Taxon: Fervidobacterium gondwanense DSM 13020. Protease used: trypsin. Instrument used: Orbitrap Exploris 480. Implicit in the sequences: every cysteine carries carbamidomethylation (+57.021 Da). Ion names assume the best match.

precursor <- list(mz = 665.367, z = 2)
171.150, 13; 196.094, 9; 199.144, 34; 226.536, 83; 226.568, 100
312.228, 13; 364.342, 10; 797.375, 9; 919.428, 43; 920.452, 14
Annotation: y9 (919.43), b2 (199.14), a2 (171.15), b3 (312.23)
Proposed peptide: VVIVPAAETDSTK (confidence 90%)
Mods: none
Chemical formula: C58H100N14O21
Monoisotopic mass: 1328.7187 Da
Matched intensity: 31%
Bond coverage: 3 of 12
Order not shown by the fragments: P5-K13